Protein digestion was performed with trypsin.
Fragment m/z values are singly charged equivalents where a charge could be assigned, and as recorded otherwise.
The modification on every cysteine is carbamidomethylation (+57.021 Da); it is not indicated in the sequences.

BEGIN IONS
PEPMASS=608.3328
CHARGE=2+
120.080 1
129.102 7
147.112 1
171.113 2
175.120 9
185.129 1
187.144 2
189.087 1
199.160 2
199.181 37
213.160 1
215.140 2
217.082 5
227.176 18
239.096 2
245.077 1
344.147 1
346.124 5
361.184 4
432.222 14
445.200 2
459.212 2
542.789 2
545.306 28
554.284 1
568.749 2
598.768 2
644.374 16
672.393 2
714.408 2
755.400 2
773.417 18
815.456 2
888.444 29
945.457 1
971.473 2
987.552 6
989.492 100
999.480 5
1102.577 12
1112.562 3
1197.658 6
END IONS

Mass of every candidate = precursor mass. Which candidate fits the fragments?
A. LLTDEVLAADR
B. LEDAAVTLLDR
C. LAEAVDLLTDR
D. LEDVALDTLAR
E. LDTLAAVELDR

Answer: A
b and y ions matched in the spectrum: 10 for A, 2 for B, 3 for C, 2 for D and 4 for E.

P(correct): 99%
Peaks accounted for:
989.492: y9
199.181: a2
888.444: y8
545.306: y5
773.417: y7
227.176: b2
644.374: y6
432.222: y4
1102.577: y10
175.120: y1
346.124: internal TDE
217.082: internal TD
361.184: y3
971.473: y9-H2O
542.789: y10-H2O++
215.140: internal LT
755.400: y7-H2O
459.212: internal LTDE
187.144: internal LT-CO
554.284: b5-H2O
189.087: internal TD-CO
245.077: internal DE
344.147: internal DEV
213.160: internal VL
185.129: internal LA